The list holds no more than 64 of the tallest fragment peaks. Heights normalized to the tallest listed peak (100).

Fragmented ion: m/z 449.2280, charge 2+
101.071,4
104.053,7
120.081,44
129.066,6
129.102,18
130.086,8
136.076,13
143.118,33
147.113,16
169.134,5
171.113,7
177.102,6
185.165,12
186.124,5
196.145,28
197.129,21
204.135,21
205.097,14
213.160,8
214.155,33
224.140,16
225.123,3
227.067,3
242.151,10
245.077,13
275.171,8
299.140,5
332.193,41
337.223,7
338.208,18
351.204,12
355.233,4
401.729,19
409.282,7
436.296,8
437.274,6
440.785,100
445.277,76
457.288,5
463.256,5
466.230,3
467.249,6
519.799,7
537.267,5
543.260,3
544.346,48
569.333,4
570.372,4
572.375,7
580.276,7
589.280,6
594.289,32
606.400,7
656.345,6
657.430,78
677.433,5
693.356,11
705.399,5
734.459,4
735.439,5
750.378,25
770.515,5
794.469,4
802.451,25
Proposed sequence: FGVGADFGK
Estimated confidence: 99%
Other possibilities: none in contention
Theoretical neutral mass: 896.4392 Da | Error: +2.5 ppm | Explained intensity: 22% | Bonds covered: 8 of 8 | Protein: Peptidyl-tRNA hydrolase (pth, F0RBH3) | Taxon: Cellulophaga lytica | Residues the ladder does not order: none
Assigned peaks: 120.081 -> F immonium, 129.102 -> y1-H2O, 130.086 -> y1-NH3, 147.113 -> y1, 177.102 -> a2, 186.124 -> y2-H2O, 204.135 -> y2, 205.097 -> b2, 351.204 -> y3, 466.230 -> y4, 537.267 -> y5, 594.289 -> y6, 693.356 -> y7, 750.378 -> y8
Apparently also in the isolation window: QILVLGAGK, charge 2, m/z 449.79; its peaks: 242.151 -> b2, 275.171 -> y3, 332.193 -> y4, 355.233 -> b3, 445.277 -> y5, 544.346 -> y6, 657.430 -> y7, 770.515 -> y8

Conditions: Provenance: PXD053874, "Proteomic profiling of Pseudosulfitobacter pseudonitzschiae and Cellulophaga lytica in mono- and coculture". Species in the dataset: Cellulophaga lytica and Pseudosulfitobacter pseudonitzschiae. The proteins were cleaved with trypsin. The peptide ions were fragmented by HCD; the mass spectrometer was Orbitrap Exploris 480.